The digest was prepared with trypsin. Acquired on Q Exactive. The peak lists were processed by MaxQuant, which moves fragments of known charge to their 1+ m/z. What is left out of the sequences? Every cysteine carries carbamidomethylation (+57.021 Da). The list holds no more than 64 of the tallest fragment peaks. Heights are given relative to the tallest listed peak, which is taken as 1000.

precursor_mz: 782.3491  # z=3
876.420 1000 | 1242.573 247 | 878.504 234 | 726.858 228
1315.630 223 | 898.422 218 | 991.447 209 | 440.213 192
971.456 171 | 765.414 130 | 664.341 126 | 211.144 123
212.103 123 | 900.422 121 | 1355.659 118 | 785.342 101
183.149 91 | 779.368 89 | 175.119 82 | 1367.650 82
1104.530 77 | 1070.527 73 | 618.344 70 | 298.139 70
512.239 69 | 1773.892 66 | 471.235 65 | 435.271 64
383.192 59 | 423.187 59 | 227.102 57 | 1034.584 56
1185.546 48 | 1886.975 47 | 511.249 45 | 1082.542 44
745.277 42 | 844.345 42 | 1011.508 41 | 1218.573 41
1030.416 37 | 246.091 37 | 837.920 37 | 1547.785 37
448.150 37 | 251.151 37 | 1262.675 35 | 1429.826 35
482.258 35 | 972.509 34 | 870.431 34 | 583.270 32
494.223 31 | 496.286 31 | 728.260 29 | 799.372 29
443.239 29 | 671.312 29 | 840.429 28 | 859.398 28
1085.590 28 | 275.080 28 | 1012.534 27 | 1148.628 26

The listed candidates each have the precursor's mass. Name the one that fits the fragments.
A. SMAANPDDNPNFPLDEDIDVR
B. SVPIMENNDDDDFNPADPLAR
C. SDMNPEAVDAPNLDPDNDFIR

The peptide is SDMNPEAVDAPNLDPDNDFIR (C).

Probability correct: 0.99
Fragment ions: y7+ = 876.420 | y11+ = 1315.630 | y8+ = 991.447 | internal-PNLD = 440.213 | y5+ = 664.341 | y6+ = 779.368 | y1+ = 175.119 | y9+ = 1104.530 | internal-PEA = 298.139 | internal-PEAVD = 512.239 | y3+ = 435.271 | internal-VDAP = 383.192 | b7+ = 745.277 | b8+ = 844.345 | y10+ = 1218.573 | b10+ = 1030.416 | b4+ = 448.150 | internal-PEAVDA = 583.270 | b7-NH3+ = 728.260 | y18+++ = 671.312 | y7-NH3+ = 859.398